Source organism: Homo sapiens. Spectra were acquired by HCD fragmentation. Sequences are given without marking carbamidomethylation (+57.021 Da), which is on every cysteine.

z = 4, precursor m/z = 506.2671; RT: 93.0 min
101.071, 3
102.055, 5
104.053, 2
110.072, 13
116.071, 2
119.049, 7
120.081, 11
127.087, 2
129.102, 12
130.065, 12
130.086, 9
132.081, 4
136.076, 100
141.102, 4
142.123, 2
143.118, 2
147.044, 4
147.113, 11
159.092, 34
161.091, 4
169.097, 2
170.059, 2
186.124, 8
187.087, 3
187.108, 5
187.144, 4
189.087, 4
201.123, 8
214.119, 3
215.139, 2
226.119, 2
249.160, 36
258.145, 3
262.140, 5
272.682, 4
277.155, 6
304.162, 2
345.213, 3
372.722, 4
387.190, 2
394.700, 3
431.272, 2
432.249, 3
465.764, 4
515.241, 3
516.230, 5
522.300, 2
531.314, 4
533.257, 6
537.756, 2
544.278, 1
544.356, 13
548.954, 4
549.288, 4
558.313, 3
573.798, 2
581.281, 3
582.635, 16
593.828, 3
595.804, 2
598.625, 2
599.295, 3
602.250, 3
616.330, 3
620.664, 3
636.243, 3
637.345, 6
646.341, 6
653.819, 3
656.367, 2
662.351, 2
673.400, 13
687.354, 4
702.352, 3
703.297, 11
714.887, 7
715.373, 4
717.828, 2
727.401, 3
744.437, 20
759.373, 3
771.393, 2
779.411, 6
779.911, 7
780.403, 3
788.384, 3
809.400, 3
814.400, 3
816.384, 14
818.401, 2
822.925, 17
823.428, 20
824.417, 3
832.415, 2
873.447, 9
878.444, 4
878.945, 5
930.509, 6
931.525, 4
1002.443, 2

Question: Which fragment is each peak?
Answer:
- y1 +K, 147.113
- y3 +RQ, 431.272
- y4 +L, 544.356
- y4(2+), 272.682
- y5 +E, 673.400
- y6 +A, 744.437
- y6(2+), 372.722
- y7 +W, 930.509
- y7(2+), 465.764
- y8(2+) +I, 522.300
- y11(2+) +NRD, 714.887
- y12(2+) +E, 779.411
- y13(2+) +S, 822.925
- y13(3+), 548.954
- y14(2+) +T, 873.447
- y14(3+), 582.635
- b2 +YL, 277.155
- y1-H2O, 129.102
- y1-NH3, 130.086
- y2-NH3, 258.145
- y5-NH3, 656.367
- a2, 249.160
- internal TS-CO, 161.091
- internal LT-CO, 187.144
- internal TS, 189.087
- internal LT, 215.139
- Imm-Q, 101.071
- Imm-E, 102.055
- Imm-Y, 136.076
- Imm-W, 159.092
- y13(3+) M+1, 549.288
- y12(2+) M+1, 779.911
- y13(2+) M+1, 823.428

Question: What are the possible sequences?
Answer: YLTSENRDIWAELRQK
Reliability: almost certain, 99%

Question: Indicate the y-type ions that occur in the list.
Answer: y1, y3, y4, y5, y6, y7, y8, y11, y12, y13 and y14.

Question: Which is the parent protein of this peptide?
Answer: Carnitine O-palmitoyltransferase 2, mitochondrial (CPT2, P23786), residues 290 to 305.

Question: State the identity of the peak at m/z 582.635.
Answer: The signal at m/z 582.635 is annotated y14(3+): the last 14 residues (TSENRDIWAELRQK), charge 3+.